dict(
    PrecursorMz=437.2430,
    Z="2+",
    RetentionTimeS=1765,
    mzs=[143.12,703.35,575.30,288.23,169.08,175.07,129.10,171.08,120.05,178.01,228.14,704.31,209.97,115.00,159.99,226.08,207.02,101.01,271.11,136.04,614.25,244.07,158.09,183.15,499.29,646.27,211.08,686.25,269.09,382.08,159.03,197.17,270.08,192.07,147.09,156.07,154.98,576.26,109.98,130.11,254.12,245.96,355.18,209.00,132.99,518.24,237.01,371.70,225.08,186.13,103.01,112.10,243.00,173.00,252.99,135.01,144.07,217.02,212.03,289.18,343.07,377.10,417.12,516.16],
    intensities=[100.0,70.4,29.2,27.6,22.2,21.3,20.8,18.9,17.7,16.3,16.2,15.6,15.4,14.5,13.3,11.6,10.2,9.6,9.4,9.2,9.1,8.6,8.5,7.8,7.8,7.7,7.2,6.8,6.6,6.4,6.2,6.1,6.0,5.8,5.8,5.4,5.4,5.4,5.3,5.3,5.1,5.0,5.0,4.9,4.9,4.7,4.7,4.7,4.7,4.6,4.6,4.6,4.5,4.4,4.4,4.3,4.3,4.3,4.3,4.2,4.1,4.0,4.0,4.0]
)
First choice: GIGAGTELR
Chance of being right: 0.99
Chemical formula: C36H64N12O13
Theoretical neutral mass: 872.4716 Da
Precursor mass error: -0.2 ppm
Intensity explained: 47%
Bond coverage: 6 of 8
Precursor neutral mass: 872.471 Da
Residues whose order the peaks leave open: G1-I2, T6-E7
Marked peaks: [(175.07, "y_1"), (288.23, "y_2"), (518.24, "y_4"), (575.30, "y_5"), (646.27, "y_6"), (703.35, "y_7"), (171.08, "b_2"), (228.14, "b_3"), (158.09, "y_1-NH3"), (143.12, "a_2"), (271.11, "y_2-NH3 or a_4"), (576.26, "y_5 M+1"), (704.31, "y_7 M+1")]

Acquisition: The peptides come from proteins digested with trypsin. Ion dissociation was performed by HCD. Fragment tolerance: 0.5 m/z.